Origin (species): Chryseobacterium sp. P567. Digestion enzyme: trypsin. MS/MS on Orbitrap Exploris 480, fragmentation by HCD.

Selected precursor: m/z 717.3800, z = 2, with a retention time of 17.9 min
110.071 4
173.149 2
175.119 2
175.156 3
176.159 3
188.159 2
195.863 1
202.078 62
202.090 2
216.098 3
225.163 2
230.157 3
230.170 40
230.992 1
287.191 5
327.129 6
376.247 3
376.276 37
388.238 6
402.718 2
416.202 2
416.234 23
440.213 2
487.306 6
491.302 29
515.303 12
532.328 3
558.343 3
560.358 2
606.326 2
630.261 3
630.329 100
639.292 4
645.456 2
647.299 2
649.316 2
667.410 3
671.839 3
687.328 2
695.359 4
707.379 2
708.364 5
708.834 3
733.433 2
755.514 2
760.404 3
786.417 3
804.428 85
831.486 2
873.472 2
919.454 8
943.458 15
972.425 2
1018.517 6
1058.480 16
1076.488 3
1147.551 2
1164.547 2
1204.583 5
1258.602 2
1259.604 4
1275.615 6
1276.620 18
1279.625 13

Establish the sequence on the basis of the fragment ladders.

Precursor m/z = 717.3800, charge = 2+, neutral mass = 1432.745 Da.

With water plus a proton (19.018) as the starting point, the y ladder from the C-terminus reads:
y1 376.276: +357.258 = K(+229.16)
y2 491.302: +115.026 = D
y3 606.326: +115.024 = D
y4 707.379: +101.053 = T
y5 804.428: +97.049 = P
y6 919.454: +115.026 = D
y7 1018.517: +99.063 = V
Delta (MH+ - last y): 415.24 = possibly W, or A + D, or E + G, after taking off the terminal +229.16

b ions in order from the N-terminus, measured from a proton (1.007):
b1 287.191: +286.184 = G with the terminal +229.16
b2 416.234: +129.043 = E
b3 515.303: +99.069 = V
b4 630.329: +115.026 = D
b(n) 943.458: +313.129 = a gap, not read here
b(n) 1058.480: +115.022 = D
From the final b ion to the whole peptide (MH+ minus water): 357.26 = K(+229.16)

Peptide matched to the spectrum: [TMT6plex]-GEVDPTDDK[TMT6plex], computed mass 1432.745 Da.

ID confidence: very high, 99%
Peak labels: 630.329 b4, 804.428 y5, 230.170 cleaved tag, 376.276 y1, 491.302 y2, 416.234 b2, 1058.480 b8, 943.458 b7, 515.303 b3, 919.454 y6, 487.306 a3, 1018.517 y7, 388.238 a2, 287.191 b1, 786.417 y5-18, 402.718 y5(2+), 707.379 y4, 606.326 y3